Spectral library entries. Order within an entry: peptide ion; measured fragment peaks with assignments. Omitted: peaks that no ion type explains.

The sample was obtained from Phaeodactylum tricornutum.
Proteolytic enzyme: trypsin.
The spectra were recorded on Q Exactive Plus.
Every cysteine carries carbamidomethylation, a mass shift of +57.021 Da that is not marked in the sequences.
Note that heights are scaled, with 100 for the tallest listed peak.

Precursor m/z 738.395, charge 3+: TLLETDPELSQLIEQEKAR
175.118	8	y1+
185.091	2	internal DP-CO
187.143	100	a2+
197.128	3	b2-H2O+
199.107	6	internal PE-CO
199.179	4	internal LL-CO
213.086	3	internal DP
215.138	62	b2+
216.097	3	internal SQ
227.101	19	internal PE
227.174	3	internal LL
243.133	19	internal LE
246.155	5	y2+
326.170	3	internal LET-H2O
328.221	6	b3+
329.181	2	internal LSQ
340.185	10	internal PEL
342.128	6	internal DPE
344.180	3	internal LET
374.249	6	y3+
427.217	4	internal PELS
443.174	3	internal ETDP
459.206	4	internal LETD
503.292	5	y4+
555.277	3	internal PELSQ
601.328	3	y10++
631.350	10	y5+
657.869	6	y11++
668.363	4	internal PELSQL
722.397	2	y12++
760.391	22	y6+
761.911	3	y13-H2O++
770.916	46	y13++
828.427	5	y14++
873.474	21	y7+
878.954	7	y15++
934.463	3	y16-H2O++
943.475	5	y16++
986.559	17	y8+
1000.019	5	y17++
1097.594	3	y9-NH3+
1114.617	10	y9+
1184.625	3	y10-NH3+
1201.648	31	y10+
1314.731	11	y11+
1443.781	3	y12+
1540.827	10	y13+
Match probability: 99%

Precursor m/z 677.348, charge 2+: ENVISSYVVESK
102.055	21	a1+
129.102	100	y1-H2O+
130.086	15	y1-NH3+
136.075	49	Imm-Y
147.112	24	y1+
216.134	9	y2-H2O+
226.082	27	b2-H2O+
234.144	16	y2+
244.092	57	b2+
325.151	23	b3-H2O+
343.160	25	b3+
345.176	13	y3-H2O+
363.186	13	y3+
437.203	13	internal SSYV
462.257	14	y4+
561.323	9	y5+
811.421	12	y7+
898.448	34	y8+
1011.533	20	y9+
Match probability: 99%

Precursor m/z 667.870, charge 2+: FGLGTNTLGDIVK
120.081	100	Imm-F
129.102	34	y1-H2O+
130.086	17	y1-NH3+
143.117	25	internal GL-CO
147.112	31	y1+
159.076	8	internal GT
171.112	11	internal GL
177.102	14	a2+
187.144	5	internal TL-CO
201.123	19	internal DI-CO
205.097	35	b2+
215.138	9	internal TL
216.097	8	internal TN
228.134	8	internal GLG
229.116	6	internal DI
246.180	13	y2+
286.138	7	internal LGD
311.170	5	internal NTL-H2O
318.179	5	b3+
329.182	5	internal NTL
359.263	9	y3+
500.275	13	y10-H2O++
531.312	26	y5+
644.394	15	y6+
745.443	17	y7+
859.487	19	y8+
960.536	14	y9+
999.545	8	y10-H2O+
1000.528	5	y10-NH3+
1017.556	39	y10+
1187.651	9	y12+
Match probability: 99%

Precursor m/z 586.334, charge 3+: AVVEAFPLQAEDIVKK
129.102	37	y1-H2O+
130.086	12	y1-NH3+
143.118	100	a2+
147.112	19	y1+
171.112	55	b2+
173.092	7	internal EA-CO
183.076	5	internal EA-H2O
183.149	27	internal PL-CO
191.117	10	internal AF-CO
201.087	16	internal EA
201.123	30	internal VE-CO
211.143	16	internal PL
219.112	5	internal AF
228.170	8	internal VK
229.118	52	internal VE
242.149	4	internal LQ
270.179	7	b3+
275.207	15	y2+
300.154	48	internal VEA
339.201	21	internal PLQ
348.154	4	internal EAF
374.276	6	y3+
410.240	5	internal PLQA
447.223	4	internal VEAF
487.358	7	y4+
539.280	5	internal PLQAE
562.318	5	y10-NH3++
570.833	56	y10++
602.386	9	y5+
644.366	15	y11++
654.306	13	internal PLQAED
731.427	10	y6+
802.466	27	y7+
912.506	5	y8-H2O+
913.498	13	y8-NH3+
930.521	24	y8+
1043.607	11	y9+
1140.660	60	y10+
Match probability: 99%